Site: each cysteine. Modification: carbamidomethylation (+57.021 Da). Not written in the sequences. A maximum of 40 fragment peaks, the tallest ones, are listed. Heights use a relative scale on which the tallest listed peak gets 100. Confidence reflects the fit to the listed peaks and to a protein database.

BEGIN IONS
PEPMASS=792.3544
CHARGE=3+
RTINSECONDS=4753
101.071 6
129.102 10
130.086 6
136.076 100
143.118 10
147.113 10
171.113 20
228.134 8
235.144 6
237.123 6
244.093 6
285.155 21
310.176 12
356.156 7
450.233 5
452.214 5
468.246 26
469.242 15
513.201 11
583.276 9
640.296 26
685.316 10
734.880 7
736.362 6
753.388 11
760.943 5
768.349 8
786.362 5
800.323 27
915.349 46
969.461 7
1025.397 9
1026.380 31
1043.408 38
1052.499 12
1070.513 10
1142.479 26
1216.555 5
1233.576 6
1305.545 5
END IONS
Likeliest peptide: VANPSGNLTDTYVQDCGDGTYK
Confidence in the match: 0.99
Mods: only the fixed ones
Formula: C99H151N27O39S
Calculated mass: 2374.0383 Da
Mass error: +1.3 ppm
Intensity explained: 88%
Backbone bonds with an ion: 14 of 21
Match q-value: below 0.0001
Protein match: Filamin-A (Flna, Q8BTM8)
Taxon: Mus musculus
Neutral mass: 2374.041 Da
Order taken from the database: V1-A2, P4-S5, G6-L8, T9-D10, C16-G17, G19-T20
Peaks accounted for: 136.076 [imm(Y)]; 915.349 [y8]; 1043.408 [y9]; 1026.380 [y9-NH3]; 800.323 [y7]; 1142.479 [y10]; 468.246 [y4]; 285.155 [b3]; 171.113 [b2]; 469.242 [b5]; 1052.499 [b11-H2O]; 310.176 [y2]; 513.201 [y9-H2O^2]; 753.388 [b8]; 129.102 [y1-H2O]; 147.113 [y1]; 1070.513 [b11]; 143.118 [a2]; 1025.397 [y9-H2O]; 583.276 [y5]; 228.134 [internal NL]; 356.156 [internal NPSG]; 969.461 [b10]; 244.093 [internal QD]; 736.362 [b8-NH3]; 130.086 [y1-NH3]; 101.071 [imm(Q)]; 1233.576 [b12]; 1305.545 [y11]; 452.214 [b5-NH3]; 1216.555 [b12-NH3]; 450.233 [y4-H2O]

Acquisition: The sample comes from Mus musculus. The sample: genotype: wild type; material: bladder; extract: integral membrane fraction (carbonate-extracted); time: adult. For digestion, trypsin was used.